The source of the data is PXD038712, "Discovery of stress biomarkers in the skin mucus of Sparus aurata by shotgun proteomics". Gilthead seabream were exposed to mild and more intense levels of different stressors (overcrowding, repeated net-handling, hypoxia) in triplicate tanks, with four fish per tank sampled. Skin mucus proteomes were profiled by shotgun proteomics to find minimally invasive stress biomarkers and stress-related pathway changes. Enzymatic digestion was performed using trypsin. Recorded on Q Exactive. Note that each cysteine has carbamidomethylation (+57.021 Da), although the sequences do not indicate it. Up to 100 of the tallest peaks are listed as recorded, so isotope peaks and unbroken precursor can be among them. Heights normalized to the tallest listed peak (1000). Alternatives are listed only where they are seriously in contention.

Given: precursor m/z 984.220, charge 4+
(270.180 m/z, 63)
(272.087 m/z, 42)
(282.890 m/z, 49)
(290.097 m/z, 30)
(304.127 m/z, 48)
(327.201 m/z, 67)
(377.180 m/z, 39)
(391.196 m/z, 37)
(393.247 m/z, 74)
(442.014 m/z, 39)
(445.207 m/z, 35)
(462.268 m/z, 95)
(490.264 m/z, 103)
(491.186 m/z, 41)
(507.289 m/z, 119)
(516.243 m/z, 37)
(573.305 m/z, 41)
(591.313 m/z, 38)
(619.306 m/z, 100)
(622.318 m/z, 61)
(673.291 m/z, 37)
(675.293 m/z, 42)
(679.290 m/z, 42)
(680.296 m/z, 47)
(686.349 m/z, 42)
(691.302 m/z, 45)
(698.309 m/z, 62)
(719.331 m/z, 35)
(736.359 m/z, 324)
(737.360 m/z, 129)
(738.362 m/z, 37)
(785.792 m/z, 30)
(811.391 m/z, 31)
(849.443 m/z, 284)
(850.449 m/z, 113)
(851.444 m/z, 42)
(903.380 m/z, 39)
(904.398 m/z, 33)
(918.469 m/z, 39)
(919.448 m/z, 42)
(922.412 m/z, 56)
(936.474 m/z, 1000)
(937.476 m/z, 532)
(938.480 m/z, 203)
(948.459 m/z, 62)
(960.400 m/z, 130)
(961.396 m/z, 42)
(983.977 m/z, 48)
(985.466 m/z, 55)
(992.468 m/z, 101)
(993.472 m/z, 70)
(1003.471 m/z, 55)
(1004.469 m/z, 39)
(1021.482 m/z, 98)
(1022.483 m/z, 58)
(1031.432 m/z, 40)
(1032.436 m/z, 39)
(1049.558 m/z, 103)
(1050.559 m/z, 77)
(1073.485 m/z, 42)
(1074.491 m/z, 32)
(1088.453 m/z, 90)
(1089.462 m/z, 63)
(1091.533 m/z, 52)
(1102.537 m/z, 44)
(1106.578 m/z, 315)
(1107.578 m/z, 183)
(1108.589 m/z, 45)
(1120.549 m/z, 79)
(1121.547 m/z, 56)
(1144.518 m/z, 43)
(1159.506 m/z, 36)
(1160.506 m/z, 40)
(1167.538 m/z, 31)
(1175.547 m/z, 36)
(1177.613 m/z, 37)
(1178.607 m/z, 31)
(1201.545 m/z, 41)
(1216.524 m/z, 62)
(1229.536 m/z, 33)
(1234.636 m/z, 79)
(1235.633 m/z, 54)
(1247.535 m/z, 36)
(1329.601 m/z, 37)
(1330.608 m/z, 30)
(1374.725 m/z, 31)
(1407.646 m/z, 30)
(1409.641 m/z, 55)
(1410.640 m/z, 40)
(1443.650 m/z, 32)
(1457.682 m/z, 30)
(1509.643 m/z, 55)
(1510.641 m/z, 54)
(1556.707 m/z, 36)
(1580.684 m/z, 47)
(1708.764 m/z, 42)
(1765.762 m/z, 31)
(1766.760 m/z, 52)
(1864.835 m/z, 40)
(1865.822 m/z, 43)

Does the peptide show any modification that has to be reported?
No, nothing to report.

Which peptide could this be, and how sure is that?
GVLGYTEDSVVSSDFIGDTHSSIFDAGAGISLNDNFVK
ID confidence: firm, 99%

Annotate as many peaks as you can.
- 393.25: y3
- 507.29: y4
- 622.32: y5
- 736.36: y6
- 849.44: y7
- 936.47: y8
- 1049.56: y9
- 1106.58: y10
- 1177.61: y11
- 1234.64: y12
- 1407.65: y27²⁺
- 270.18: b3
- 327.20: b4
- 490.26: b5
- 591.31: b6
- 922.41: b9
- 1021.48: b10
- 1120.55: b11
- 1409.64: b14
- 1556.71: b15
- 719.33: y6-NH3
- 918.47: y8-H2O
- 919.45: y8-NH3
- 573.31: b6-H2O
- 904.40: b9-H2O
- 1003.47: b10-H2O
- 1102.54: b11-H2O
- 462.27: a5
- 272.09: int. SSD-H2O
- 290.10: int. SSD
- 491.19: int. NDNF
- 737.36: y6 isotope
- 738.36: y6 2nd isotope
- 850.45: y7 isotope
- 937.48: y8 isotope
- 938.48: y8 2nd isotope
- 1004.47: b10-H2O isotope
- 1022.48: b10 isotope
- 1050.56: y9 isotope
- 1107.58: y10 isotope
- 1108.59: y10 2nd isotope
- 1121.55: b11 isotope
- 1178.61: y11 isotope
- 1235.63: y12 isotope
- 1410.64: b14 isotope

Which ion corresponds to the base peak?
Ion: y8. m/z: 936.474. Corresponds to the last 8 residues (SLNDNFVK), charge 1+.

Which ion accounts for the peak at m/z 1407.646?
The annotation at m/z 1407.646 is y27²⁺, which stands for the last 27 residues (SSDFIGDTHSSIFDAGAGISLNDNFVK), charge 2+.

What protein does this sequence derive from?
Glyceraldehyde-3-phosphate dehydrogenase (GAPDHS, A0A671WFH9), residues 272 to 309.

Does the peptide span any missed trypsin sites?
None were missed.